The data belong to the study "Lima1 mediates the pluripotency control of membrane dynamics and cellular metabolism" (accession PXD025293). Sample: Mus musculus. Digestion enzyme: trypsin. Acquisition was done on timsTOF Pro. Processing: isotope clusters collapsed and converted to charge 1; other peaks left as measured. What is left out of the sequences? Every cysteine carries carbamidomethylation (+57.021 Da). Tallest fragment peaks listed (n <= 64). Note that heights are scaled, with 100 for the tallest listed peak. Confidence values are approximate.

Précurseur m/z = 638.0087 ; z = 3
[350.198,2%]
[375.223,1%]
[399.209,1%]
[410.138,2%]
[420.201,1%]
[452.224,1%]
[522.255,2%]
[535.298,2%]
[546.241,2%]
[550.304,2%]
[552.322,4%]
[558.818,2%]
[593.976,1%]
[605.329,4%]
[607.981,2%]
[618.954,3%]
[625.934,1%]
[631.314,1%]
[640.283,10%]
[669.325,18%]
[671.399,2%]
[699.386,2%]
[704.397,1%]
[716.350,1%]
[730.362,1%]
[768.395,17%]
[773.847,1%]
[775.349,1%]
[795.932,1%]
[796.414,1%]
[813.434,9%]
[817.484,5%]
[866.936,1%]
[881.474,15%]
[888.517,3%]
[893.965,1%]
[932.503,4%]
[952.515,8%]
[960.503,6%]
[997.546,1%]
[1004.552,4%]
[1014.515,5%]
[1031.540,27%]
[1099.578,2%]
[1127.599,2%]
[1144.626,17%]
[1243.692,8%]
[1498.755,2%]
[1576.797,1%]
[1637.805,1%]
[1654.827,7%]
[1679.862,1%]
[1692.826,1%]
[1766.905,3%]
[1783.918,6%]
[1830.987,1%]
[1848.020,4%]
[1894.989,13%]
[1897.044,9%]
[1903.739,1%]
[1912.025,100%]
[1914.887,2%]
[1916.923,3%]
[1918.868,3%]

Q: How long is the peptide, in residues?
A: It has 16 residues.

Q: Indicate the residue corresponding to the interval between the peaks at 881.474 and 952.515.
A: With a residue mass of 71.037, alanine (A) matches the gap of 71.041.

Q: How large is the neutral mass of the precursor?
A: 1911.004 Da, which is the difference m/z − 1.00728 multiplied by 3.

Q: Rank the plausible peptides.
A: KKGTHFNFAIVFM(+15.99)DLK, 99%

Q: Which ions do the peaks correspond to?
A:
350.198 b6²⁺
375.223 y3
410.138 internal FM(+15.99)D
522.255 y4
535.298 b5-NH3
546.241 internal HFNF
552.322 b5
605.329 y5-CH4SO
669.325 y5
671.399 a6
699.386 b6
704.397 y6-CH4SO
768.395 y6
796.414 b7-NH3
813.434 b7
817.484 y7-CH4SO
881.474 y7
888.517 y8-CH4SO
932.503 a8
952.515 y8
960.503 b8
1014.515 b9-NH3
1031.540 b9
1099.578 y9
1127.599 b10-NH3
1144.626 b10
1243.692 b11
1637.805 y14-H2O
1766.905 y15-NH3
1783.918 y15

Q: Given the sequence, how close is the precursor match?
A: Theoretical m/z 638.0098; mass error -1.8 ppm.

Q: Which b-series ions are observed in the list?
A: b5, b6, b7, b8, b9, b10 and b11.

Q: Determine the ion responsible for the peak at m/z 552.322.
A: The ion observed at m/z 552.322 is b5. It represents the first 5 residues (KKGTH), charge 1+.